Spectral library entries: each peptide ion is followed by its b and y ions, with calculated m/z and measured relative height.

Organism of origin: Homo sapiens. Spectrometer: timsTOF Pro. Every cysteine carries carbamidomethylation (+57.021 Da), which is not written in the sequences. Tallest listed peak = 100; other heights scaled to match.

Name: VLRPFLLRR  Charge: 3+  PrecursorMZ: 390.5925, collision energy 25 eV
401.26(100) = y6++
613.38(80) = b5
535.85(52) = y8++
557.39(50) = y4
444.30(49) = y3
726.47(40) = b6
704.46(25) = y5

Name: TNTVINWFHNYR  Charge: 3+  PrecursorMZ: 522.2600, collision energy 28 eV
575.28(100) = y8++
589.28(81) = y4
452.23(80) = y3
461.72(69) = y6++
368.68(62) = y5++
518.74(57) = y7++
295.15(54) = y4++
675.34(50) = y10++
338.18(49) = y2
624.82(46) = y9++
736.35(44) = y5
614.30(41) = b10++
922.43(37) = y6
1036.47(36) = y7
317.15(34) = b3
1149.56(31) = y8
829.42(17) = b7

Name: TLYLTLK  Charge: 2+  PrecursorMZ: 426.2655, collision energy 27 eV
637.39(100) = y5
378.20(83) = b3
750.48(81) = y6
260.20(68) = y2
361.24(66) = y3
592.33(56) = b5
474.33(48) = y4
491.29(31) = b4
215.14(15) = b2

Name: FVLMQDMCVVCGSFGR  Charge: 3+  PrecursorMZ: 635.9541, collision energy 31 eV
683.29(100) = y6
379.21(97) = y3
523.26(94) = y5
360.23(87) = b3
391.68(82) = y7++
466.24(66) = y4
782.36(63) = y7
1383.59(40) = b11

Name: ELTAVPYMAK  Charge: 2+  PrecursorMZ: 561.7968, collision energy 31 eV
611.34(100) = b6
512.25(67) = y4
514.29(51) = b5
243.13(39) = b2
344.18(31) = b3
880.46(28) = y8
779.41(23) = y7
905.44(18) = b8

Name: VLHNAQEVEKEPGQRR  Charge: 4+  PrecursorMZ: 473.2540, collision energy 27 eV
307.18(100) = y5++
268.15(97) = b5++
713.87(90) = y12++
371.70(77) = y6++
770.89(76) = y13++
549.80(72) = y9++
350.22(71) = b3
435.75(71) = y7++
639.33(62) = b11++
535.30(56) = b5
742.40(50) = y6
613.35(47) = y5
516.30(30) = y4
792.40(29) = b7
663.36(15) = b6

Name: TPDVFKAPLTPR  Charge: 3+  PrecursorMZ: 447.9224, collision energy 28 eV
583.36(100) = y5
314.13(46) = b3
654.39(45) = y6
391.75(35) = y7++
292.18(32) = y5++
413.20(32) = b4
759.40(31) = b7
486.30(30) = y4
373.22(29) = y3
782.49(29) = y7
272.17(28) = y2
572.33(28) = y10++
560.27(24) = b5
620.86(23) = y11++
199.11(22) = b2
969.54(22) = b9
929.56(17) = y8
1143.65(15) = y10
688.37(15) = b6

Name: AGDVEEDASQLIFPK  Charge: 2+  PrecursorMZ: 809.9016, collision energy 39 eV
391.23(100) = y3
832.49(46) = y7
244.17(44) = y2
1018.56(43) = y9
472.20(35) = b5
244.09(34) = b3
903.53(33) = y8
1147.60(26) = y10
716.27(21) = b7
1276.64(20) = y11
601.25(19) = b6
504.32(19) = y4
617.40(19) = y5
787.31(16) = b8
343.16(14) = b4
745.46(14) = y6
1115.49(10) = b11
1002.40(10) = b10
874.34(8) = b9
1228.57(5) = b12
1375.64(3) = b13
1375.71(2) = y12
1547.76(2) = y14
1472.69(1) = b14
1490.74(1) = y13